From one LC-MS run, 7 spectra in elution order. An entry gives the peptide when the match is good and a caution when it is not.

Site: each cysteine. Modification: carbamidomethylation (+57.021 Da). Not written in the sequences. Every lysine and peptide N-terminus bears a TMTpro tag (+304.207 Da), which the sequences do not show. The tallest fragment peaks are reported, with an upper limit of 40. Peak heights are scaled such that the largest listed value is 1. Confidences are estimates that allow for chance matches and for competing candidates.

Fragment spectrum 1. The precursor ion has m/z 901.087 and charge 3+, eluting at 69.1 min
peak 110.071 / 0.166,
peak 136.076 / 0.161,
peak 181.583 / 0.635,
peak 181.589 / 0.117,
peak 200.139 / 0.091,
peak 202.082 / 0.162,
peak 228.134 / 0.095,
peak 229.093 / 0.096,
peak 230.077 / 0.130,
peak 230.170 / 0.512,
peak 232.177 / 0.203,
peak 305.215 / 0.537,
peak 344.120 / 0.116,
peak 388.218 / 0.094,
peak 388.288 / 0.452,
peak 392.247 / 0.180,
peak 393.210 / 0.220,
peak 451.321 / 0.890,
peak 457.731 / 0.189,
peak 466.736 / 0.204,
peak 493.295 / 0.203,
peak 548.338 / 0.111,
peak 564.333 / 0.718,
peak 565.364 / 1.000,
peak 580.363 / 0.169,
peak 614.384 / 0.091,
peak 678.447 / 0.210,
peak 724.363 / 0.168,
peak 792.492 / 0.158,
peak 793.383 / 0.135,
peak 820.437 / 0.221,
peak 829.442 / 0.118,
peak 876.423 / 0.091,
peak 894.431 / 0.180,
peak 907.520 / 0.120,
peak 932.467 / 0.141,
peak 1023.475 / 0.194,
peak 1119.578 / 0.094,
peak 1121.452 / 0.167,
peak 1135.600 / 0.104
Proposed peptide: STACS(+79.97)TEMSNINNDNINK (good); alternatively STACST(+79.97)EMSNINNDNINK (speculative)
The peaks do not settle the modification site.
Modified residues: phosphorylation on S5 | Theoretical neutral mass: 2700.2381 Da | Source protein: Ankyrin-repeat protein, putative (PF3D7_0627100, C6KTA7) | Protein's organism: Plasmodium falciparum | Measured neutral mass: 2700.239 Da
Fragment ions (first sequence):
peak 110.071 / 0.166 (none),
peak 136.076 / 0.161 (none),
peak 181.583 / 0.635 (none),
peak 181.589 / 0.117 (none),
peak 200.139 / 0.091 (int(NI-CO)),
peak 202.082 / 0.162 (int(SN)),
peak 228.134 / 0.095 (int(NI)),
peak 229.093 / 0.096 (int(NN)),
peak 230.077 / 0.130 (int(ND)),
peak 230.170 / 0.512 (none),
peak 232.177 / 0.203 (none),
peak 305.215 / 0.537 (intact tag),
peak 344.120 / 0.116 (int(NND)),
peak 388.218 / 0.094 (none),
peak 388.288 / 0.452 (none),
peak 392.247 / 0.180 (b1),
peak 393.210 / 0.220 (none),
peak 451.321 / 0.890 (y1),
peak 457.731 / 0.189 (none),
peak 466.736 / 0.204 (none),
peak 493.295 / 0.203 (b2),
peak 548.338 / 0.111 (y2-NH3),
peak 564.333 / 0.718 (b3),
peak 565.364 / 1.000 (y2),
peak 580.363 / 0.169 (none),
peak 614.384 / 0.091 (none),
peak 678.447 / 0.210 (y3),
peak 724.363 / 0.168 (b4),
peak 792.492 / 0.158 (y4),
peak 793.383 / 0.135 (b5-H3PO4),
peak 820.437 / 0.221 (none),
peak 829.442 / 0.118 (none),
peak 876.423 / 0.091 (none),
peak 894.431 / 0.180 (b6-H3PO4),
peak 907.520 / 0.120 (y5),
peak 932.467 / 0.141 (none),
peak 1023.475 / 0.194 (b7-H3PO4),
peak 1119.578 / 0.094 (none),
peak 1121.452 / 0.167 (b7),
peak 1135.600 / 0.104 (y7)

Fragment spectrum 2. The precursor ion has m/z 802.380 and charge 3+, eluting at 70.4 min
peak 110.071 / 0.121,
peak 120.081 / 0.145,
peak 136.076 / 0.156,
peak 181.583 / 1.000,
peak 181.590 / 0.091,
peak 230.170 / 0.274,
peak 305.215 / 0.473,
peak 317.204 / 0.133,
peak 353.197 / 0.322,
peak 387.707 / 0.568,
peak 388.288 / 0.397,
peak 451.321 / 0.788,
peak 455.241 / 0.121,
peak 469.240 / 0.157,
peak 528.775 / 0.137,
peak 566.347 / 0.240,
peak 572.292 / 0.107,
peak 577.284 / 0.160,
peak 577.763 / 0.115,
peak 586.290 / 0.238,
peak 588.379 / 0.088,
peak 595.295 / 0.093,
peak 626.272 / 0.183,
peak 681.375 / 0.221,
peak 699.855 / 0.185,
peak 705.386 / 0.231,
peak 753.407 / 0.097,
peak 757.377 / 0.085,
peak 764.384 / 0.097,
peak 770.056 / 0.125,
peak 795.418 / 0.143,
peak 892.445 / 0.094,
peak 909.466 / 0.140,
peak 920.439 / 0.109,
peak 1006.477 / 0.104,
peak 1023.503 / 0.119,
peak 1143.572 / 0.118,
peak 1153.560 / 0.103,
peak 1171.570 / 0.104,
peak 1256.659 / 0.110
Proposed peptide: REDS(+79.97)YFSINNNDDK (firm)
Modified residues: phosphorylation on S4 | Theoretical neutral mass: 2404.1193 Da | Source protein: Vacuolar protein sorting-associated protein 33, putative (PF3D7_0935200, Q8I2G8) | Protein's organism: Plasmodium falciparum | Measured neutral mass: 2404.118 Da
Fragment ions:
peak 110.071 / 0.121 (none),
peak 120.081 / 0.145 (F immonium),
peak 136.076 / 0.156 (Y immonium),
peak 181.583 / 1.000 (none),
peak 181.590 / 0.091 (none),
peak 230.170 / 0.274 (none),
peak 305.215 / 0.473 (intact tag),
peak 317.204 / 0.133 (none),
peak 353.197 / 0.322 (b3²⁺),
peak 387.707 / 0.568 (b4-H3PO4²⁺),
peak 388.288 / 0.397 (none),
peak 451.321 / 0.788 (y1),
peak 455.241 / 0.121 (none),
peak 469.240 / 0.157 (b5-H3PO4²⁺),
peak 528.775 / 0.137 (none),
peak 566.347 / 0.240 (y2),
peak 572.292 / 0.107 (none),
peak 577.284 / 0.160 (none),
peak 577.763 / 0.115 (none),
peak 586.290 / 0.238 (b7-H3PO4²⁺),
peak 588.379 / 0.088 (none),
peak 595.295 / 0.093 (none),
peak 626.272 / 0.183 (b7-H2O²⁺),
peak 681.375 / 0.221 (y3),
peak 699.855 / 0.185 (b9-H3PO4²⁺),
peak 705.386 / 0.231 (b3),
peak 753.407 / 0.097 (none),
peak 757.377 / 0.085 (none),
peak 764.384 / 0.097 (none),
peak 770.056 / 0.125 (none),
peak 795.418 / 0.143 (y4),
peak 892.445 / 0.094 (none),
peak 909.466 / 0.140 (y5),
peak 920.439 / 0.109 (none),
peak 1006.477 / 0.104 (y6-NH3),
peak 1023.503 / 0.119 (y6),
peak 1143.572 / 0.118 (none),
peak 1153.560 / 0.103 (none),
peak 1171.570 / 0.104 (b7-H3PO4),
peak 1256.659 / 0.110 (none)

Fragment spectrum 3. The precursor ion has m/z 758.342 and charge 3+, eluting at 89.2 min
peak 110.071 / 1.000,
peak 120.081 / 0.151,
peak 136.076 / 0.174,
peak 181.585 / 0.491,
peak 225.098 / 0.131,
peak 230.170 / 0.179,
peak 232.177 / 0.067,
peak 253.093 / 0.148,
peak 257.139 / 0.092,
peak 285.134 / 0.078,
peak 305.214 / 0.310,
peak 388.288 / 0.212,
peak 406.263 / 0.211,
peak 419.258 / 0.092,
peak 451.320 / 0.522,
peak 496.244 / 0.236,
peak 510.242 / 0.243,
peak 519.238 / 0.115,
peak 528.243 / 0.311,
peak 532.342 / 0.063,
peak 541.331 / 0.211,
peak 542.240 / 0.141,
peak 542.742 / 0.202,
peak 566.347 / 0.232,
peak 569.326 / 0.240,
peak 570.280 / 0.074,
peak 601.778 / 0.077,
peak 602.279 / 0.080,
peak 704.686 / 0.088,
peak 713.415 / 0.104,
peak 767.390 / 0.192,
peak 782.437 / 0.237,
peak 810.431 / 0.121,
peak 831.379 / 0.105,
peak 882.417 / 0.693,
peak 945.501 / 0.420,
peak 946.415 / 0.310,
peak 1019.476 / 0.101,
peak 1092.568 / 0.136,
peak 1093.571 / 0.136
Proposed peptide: TYM(+15.99)DDHFYS(+79.97)FDK (firm)
Modified residues: oxidation on M3 and phosphorylation on S9 | Theoretical neutral mass: 2272.0045 Da | Measured neutral mass: 2272.004 Da
Fragment ions:
peak 110.071 / 1.000 (H immonium),
peak 120.081 / 0.151 (F immonium),
peak 136.076 / 0.174 (Y immonium),
peak 181.585 / 0.491 (none),
peak 225.098 / 0.131 (int(DH-CO)),
peak 230.170 / 0.179 (none),
peak 232.177 / 0.067 (none),
peak 253.093 / 0.148 (int(DH)),
peak 257.139 / 0.092 (int(HF-CO)),
peak 285.134 / 0.078 (int(HF)),
peak 305.214 / 0.310 (intact tag),
peak 388.288 / 0.212 (none),
peak 406.263 / 0.211 (b1),
peak 419.258 / 0.092 (none),
peak 451.320 / 0.522 (y1),
peak 496.244 / 0.236 (none),
peak 510.242 / 0.243 (none),
peak 519.238 / 0.115 (none),
peak 528.243 / 0.311 (none),
peak 532.342 / 0.063 (none),
peak 541.331 / 0.211 (a2),
peak 542.240 / 0.141 (b6²⁺),
peak 542.742 / 0.202 (none),
peak 566.347 / 0.232 (y2),
peak 569.326 / 0.240 (b2),
peak 570.280 / 0.074 (none),
peak 601.778 / 0.077 (none),
peak 602.279 / 0.080 (none),
peak 704.686 / 0.088 (none),
peak 713.415 / 0.104 (y3),
peak 767.390 / 0.192 (b4-CH4SO),
peak 782.437 / 0.237 (y4-H3PO4),
peak 810.431 / 0.121 (none),
peak 831.379 / 0.105 (none),
peak 882.417 / 0.693 (b5-CH4SO),
peak 945.501 / 0.420 (y5-H3PO4),
peak 946.415 / 0.310 (b5),
peak 1019.476 / 0.101 (b6-CH4SO),
peak 1092.568 / 0.136 (y6-H3PO4),
peak 1093.571 / 0.136 (y6-H3PO4+i)

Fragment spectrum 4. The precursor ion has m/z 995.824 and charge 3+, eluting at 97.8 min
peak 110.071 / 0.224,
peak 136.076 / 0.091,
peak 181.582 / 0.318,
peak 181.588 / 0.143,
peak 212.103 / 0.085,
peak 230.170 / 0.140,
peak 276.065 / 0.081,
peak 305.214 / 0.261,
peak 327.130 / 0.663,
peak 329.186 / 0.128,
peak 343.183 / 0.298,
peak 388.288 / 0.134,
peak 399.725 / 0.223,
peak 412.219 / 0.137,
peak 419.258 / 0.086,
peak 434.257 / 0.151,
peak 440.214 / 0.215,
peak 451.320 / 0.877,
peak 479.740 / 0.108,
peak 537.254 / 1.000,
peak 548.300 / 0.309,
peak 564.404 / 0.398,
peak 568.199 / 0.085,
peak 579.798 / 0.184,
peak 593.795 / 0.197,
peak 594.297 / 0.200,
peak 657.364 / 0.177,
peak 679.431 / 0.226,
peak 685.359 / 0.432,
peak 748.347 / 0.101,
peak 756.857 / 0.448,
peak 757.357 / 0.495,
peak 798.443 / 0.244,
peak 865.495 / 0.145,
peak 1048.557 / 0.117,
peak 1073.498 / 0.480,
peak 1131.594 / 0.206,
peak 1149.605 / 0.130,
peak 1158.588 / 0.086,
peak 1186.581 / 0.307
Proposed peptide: ENHLCDLPNDIITS(+79.97)NGEDIK (good); alternatively ENHLCDLPNDIIT(+79.97)SNGEDIK (speculative)
The peaks do not settle the modification site.
Modified residues: phosphorylation on S14 | Theoretical neutral mass: 2984.4448 Da | Source protein: Histone-lysine N-methyltransferase, H3 lysine-4 specific (PF3D7_1221000, Q8I5K3) | Protein's organism: Plasmodium falciparum | Measured neutral mass: 2984.450 Da
Fragment ions (first sequence):
peak 110.071 / 0.224 (H immonium),
peak 136.076 / 0.091 (none),
peak 181.582 / 0.318 (none),
peak 181.588 / 0.143 (none),
peak 212.103 / 0.085 (int(PN)),
peak 230.170 / 0.140 (none),
peak 276.065 / 0.081 (int(CD)),
peak 305.214 / 0.261 (intact tag),
peak 327.130 / 0.663 (int(PND)),
peak 329.186 / 0.128 (none),
peak 343.183 / 0.298 (b3²⁺),
peak 388.288 / 0.134 (none),
peak 399.725 / 0.223 (b4²⁺),
peak 412.219 / 0.137 (none),
peak 419.258 / 0.086 (none),
peak 434.257 / 0.151 (b1),
peak 440.214 / 0.215 (int(DLPN)),
peak 451.320 / 0.877 (y1),
peak 479.740 / 0.108 (b5²⁺),
peak 537.254 / 1.000 (b6²⁺),
peak 548.300 / 0.309 (b2),
peak 564.404 / 0.398 (y2),
peak 568.199 / 0.085 (none),
peak 579.798 / 0.184 (none),
peak 593.795 / 0.197 (b7²⁺),
peak 594.297 / 0.200 (b7²⁺+i),
peak 657.364 / 0.177 (a3),
peak 679.431 / 0.226 (y3),
peak 685.359 / 0.432 (b3),
peak 748.347 / 0.101 (b10-NH3²⁺),
peak 756.857 / 0.448 (b10²⁺),
peak 757.357 / 0.495 (b10²⁺+i),
peak 798.443 / 0.244 (b4),
peak 865.495 / 0.145 (y5),
peak 1048.557 / 0.117 (y7-H3PO4),
peak 1073.498 / 0.480 (b6),
peak 1131.594 / 0.206 (none),
peak 1149.605 / 0.130 (y8-H3PO4),
peak 1158.588 / 0.086 (a7),
peak 1186.581 / 0.307 (b7)

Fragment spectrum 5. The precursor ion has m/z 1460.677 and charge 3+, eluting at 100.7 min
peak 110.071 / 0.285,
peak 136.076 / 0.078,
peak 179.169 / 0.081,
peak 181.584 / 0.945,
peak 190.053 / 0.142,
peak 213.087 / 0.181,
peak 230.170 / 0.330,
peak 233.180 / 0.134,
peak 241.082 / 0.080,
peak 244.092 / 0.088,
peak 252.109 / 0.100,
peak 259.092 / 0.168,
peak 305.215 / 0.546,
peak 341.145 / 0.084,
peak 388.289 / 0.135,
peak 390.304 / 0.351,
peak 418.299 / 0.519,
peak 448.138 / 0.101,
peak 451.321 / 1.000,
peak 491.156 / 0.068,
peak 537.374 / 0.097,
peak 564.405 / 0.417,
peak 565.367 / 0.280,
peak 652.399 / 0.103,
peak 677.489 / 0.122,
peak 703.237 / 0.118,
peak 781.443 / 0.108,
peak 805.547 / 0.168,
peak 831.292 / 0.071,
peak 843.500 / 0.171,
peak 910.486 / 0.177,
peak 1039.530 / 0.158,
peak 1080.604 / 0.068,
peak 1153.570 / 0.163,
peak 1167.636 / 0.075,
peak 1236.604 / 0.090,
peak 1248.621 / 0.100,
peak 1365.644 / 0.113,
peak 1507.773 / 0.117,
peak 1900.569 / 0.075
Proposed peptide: IFSEEENT(+79.97)EVESAENNHTNSLNPNESCDQIIK (speculative); alternatively IFSEEENTEVESAENNHTNS(+79.97)LNPNESCDQIIK (speculative); alternatively IFSEEENTEVES(+79.97)AENNHTNSLNPNESCDQIIK (speculative); alternatively IFSEEENTEVESAENNHT(+79.97)NSLNPNESCDQIIK (speculative)
The peaks do not settle the modification site.
Source protein: Falstatin (ICP, Q8I333) | Protein's organism: Plasmodium falciparum | Measured neutral mass: 4379.009 Da
Fragment ions (first sequence):
peak 110.071 / 0.285 (H immonium),
peak 136.076 / 0.078 (none),
peak 179.169 / 0.081 (none),
peak 181.584 / 0.945 (none),
peak 190.053 / 0.142 (none),
peak 213.087 / 0.181 (none),
peak 230.170 / 0.330 (none),
peak 233.180 / 0.134 (none),
peak 241.082 / 0.080 (int(EE-H2O)),
peak 244.092 / 0.088 (int(EN)),
peak 252.109 / 0.100 (int(NH)),
peak 259.092 / 0.168 (int(EE)),
peak 305.215 / 0.546 (intact tag),
peak 341.145 / 0.084 (int(PNE)),
peak 388.289 / 0.135 (none),
peak 390.304 / 0.351 (a1),
peak 418.299 / 0.519 (b1),
peak 448.138 / 0.101 (none),
peak 451.321 / 1.000 (y1),
peak 491.156 / 0.068 (int(NESC)),
peak 537.374 / 0.097 (a2),
peak 564.405 / 0.417 (y2),
peak 565.367 / 0.280 (b2),
peak 652.399 / 0.103 (b3),
peak 677.489 / 0.122 (y3),
peak 703.237 / 0.118 (int(PNESCD)),
peak 781.443 / 0.108 (b4),
peak 805.547 / 0.168 (y4),
peak 831.292 / 0.071 (none),
peak 843.500 / 0.171 (none),
peak 910.486 / 0.177 (b5),
peak 1039.530 / 0.158 (b6),
peak 1080.604 / 0.068 (y6),
peak 1153.570 / 0.163 (b7),
peak 1167.636 / 0.075 (y7),
peak 1236.604 / 0.090 (b8-H3PO4),
peak 1248.621 / 0.100 (none),
peak 1365.644 / 0.113 (b9-H3PO4),
peak 1507.773 / 0.117 (y10),
peak 1900.569 / 0.075 (none)

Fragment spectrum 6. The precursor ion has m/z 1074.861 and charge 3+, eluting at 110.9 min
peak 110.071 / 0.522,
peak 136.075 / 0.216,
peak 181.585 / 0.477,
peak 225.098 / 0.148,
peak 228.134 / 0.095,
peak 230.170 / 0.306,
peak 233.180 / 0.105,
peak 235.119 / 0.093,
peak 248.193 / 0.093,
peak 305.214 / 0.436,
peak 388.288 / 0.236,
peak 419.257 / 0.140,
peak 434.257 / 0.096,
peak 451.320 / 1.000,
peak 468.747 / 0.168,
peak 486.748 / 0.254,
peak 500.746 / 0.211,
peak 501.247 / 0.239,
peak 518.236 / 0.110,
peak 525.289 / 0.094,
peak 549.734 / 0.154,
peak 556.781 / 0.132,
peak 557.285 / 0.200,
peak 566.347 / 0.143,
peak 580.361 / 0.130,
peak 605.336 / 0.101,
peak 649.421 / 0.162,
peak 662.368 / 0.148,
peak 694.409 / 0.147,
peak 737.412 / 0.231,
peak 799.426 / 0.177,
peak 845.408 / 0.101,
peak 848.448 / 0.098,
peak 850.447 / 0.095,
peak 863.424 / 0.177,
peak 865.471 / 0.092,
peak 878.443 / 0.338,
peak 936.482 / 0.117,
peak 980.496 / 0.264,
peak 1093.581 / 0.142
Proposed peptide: M(+15.99)NS(+79.97)IDHIYNIDSLNVIDQGNDK (good)
Modified residues: oxidation on M1 and phosphorylation on S3 | Theoretical neutral mass: 3221.5561 Da | Source protein: Cation transporting P-ATPase (PF3D7_0504000, Q8I461) | Protein's organism: Plasmodium falciparum | Measured neutral mass: 3221.561 Da
Fragment ions:
peak 110.071 / 0.522 (H immonium),
peak 136.075 / 0.216 (Y immonium),
peak 181.585 / 0.477 (none),
peak 225.098 / 0.148 (none),
peak 228.134 / 0.095 (int(NI)),
peak 230.170 / 0.306 (none),
peak 233.180 / 0.105 (none),
peak 235.119 / 0.093 (none),
peak 248.193 / 0.093 (none),
peak 305.214 / 0.436 (intact tag),
peak 388.288 / 0.236 (none),
peak 419.257 / 0.140 (none),
peak 434.257 / 0.096 (none),
peak 451.320 / 1.000 (y1),
peak 468.747 / 0.168 (none),
peak 486.748 / 0.254 (none),
peak 500.746 / 0.211 (b6-H3PO4²⁺),
peak 501.247 / 0.239 (b6-H3PO4²⁺+i),
peak 518.236 / 0.110 (none),
peak 525.289 / 0.094 (none),
peak 549.734 / 0.154 (b6²⁺),
peak 556.781 / 0.132 (none),
peak 557.285 / 0.200 (b7-H3PO4²⁺),
peak 566.347 / 0.143 (y2),
peak 580.361 / 0.130 (none),
peak 605.336 / 0.101 (none),
peak 649.421 / 0.162 (none),
peak 662.368 / 0.148 (none),
peak 694.409 / 0.147 (none),
peak 737.412 / 0.231 (y4),
peak 799.426 / 0.177 (none),
peak 845.408 / 0.101 (none),
peak 848.448 / 0.098 (y5-NH3),
peak 850.447 / 0.095 (none),
peak 863.424 / 0.177 (b5-H3PO4),
peak 865.471 / 0.092 (y5),
peak 878.443 / 0.338 (none),
peak 936.482 / 0.117 (none),
peak 980.496 / 0.264 (y6),
peak 1093.581 / 0.142 (y7)

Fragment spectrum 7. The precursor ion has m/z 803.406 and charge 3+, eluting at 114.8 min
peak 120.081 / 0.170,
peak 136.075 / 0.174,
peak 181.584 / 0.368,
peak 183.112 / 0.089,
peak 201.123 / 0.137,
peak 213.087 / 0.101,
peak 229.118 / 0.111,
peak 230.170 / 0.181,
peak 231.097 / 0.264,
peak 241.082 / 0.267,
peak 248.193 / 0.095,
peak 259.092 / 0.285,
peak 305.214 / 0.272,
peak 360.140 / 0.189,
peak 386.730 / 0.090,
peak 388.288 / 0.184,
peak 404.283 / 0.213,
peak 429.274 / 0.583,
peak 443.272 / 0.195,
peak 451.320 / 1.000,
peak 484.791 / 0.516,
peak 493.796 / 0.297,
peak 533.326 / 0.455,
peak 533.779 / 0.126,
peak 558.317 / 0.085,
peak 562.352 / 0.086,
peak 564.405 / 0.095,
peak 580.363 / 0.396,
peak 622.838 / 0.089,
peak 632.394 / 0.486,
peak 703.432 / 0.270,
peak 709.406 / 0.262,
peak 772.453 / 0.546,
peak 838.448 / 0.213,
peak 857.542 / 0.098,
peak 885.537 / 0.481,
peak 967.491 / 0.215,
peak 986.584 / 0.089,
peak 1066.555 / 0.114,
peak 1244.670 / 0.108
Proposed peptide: VEVAS(+79.97)ITEEVEEEEK (firm)
Modified residues: phosphorylation on S5 | Theoretical neutral mass: 2407.1904 Da | Source protein: Antigen 332, DBL-like protein (PF3D7_1149000, Q8IHN4) | Protein's organism: Plasmodium falciparum | Measured neutral mass: 2407.196 Da
Fragment ions:
peak 120.081 / 0.170 (none),
peak 136.075 / 0.174 (none),
peak 181.584 / 0.368 (none),
peak 183.112 / 0.089 (none),
peak 201.123 / 0.137 (int(EV-CO)),
peak 213.087 / 0.101 (int(TE-H2O)),
peak 229.118 / 0.111 (int(EV)),
peak 230.170 / 0.181 (none),
peak 231.097 / 0.264 (int(TE)),
peak 241.082 / 0.267 (int(EE-H2O)),
peak 248.193 / 0.095 (none),
peak 259.092 / 0.285 (int(EE)),
peak 305.214 / 0.272 (intact tag),
peak 360.140 / 0.189 (int(TEE)),
peak 386.730 / 0.090 (none),
peak 388.288 / 0.184 (none),
peak 404.283 / 0.213 (b1),
peak 429.274 / 0.583 (none),
peak 443.272 / 0.195 (none),
peak 451.320 / 1.000 (y1),
peak 484.791 / 0.516 (none),
peak 493.796 / 0.297 (none),
peak 533.326 / 0.455 (b2),
peak 533.779 / 0.126 (y6²⁺),
peak 558.317 / 0.085 (none),
peak 562.352 / 0.086 (y2-H2O),
peak 564.405 / 0.095 (none),
peak 580.363 / 0.396 (y2),
peak 622.838 / 0.089 (none),
peak 632.394 / 0.486 (b3),
peak 703.432 / 0.270 (b4),
peak 709.406 / 0.262 (y3),
peak 772.453 / 0.546 (b5-H3PO4),
peak 838.448 / 0.213 (y4),
peak 857.542 / 0.098 (none),
peak 885.537 / 0.481 (b6-H3PO4),
peak 967.491 / 0.215 (y5),
peak 986.584 / 0.089 (b7-H3PO4),
peak 1066.555 / 0.114 (y6),
peak 1244.670 / 0.108 (b9-H3PO4)

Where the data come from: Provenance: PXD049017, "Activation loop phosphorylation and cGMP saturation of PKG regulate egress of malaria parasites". The specimen is from Plasmodium falciparum 3D7. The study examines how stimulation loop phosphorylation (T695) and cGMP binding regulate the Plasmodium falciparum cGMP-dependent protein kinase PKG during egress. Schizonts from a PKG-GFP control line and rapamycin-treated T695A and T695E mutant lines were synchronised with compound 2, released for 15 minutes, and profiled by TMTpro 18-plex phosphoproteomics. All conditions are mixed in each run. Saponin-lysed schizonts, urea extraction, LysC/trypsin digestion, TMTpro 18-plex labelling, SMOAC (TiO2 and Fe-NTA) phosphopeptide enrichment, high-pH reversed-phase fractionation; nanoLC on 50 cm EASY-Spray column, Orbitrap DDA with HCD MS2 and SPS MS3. Recorded for this sample: strain: 3D7; material: schizonts; treatment: compound 2 for 2 h then washout for 15 min; extract: phosphopeptides (SMOAC TiO2 and Fe-NTA), high pH reversed-phase fraction; tmt mix: PKG-GFP control, pkg T695A and pkg T695E lines (rapamycin treated), 3 biological x 2 technical replicates; fraction: 4. Proteins were digested with trypsin. MS instrument: Orbitrap Eclipse | fragmentation: HCD.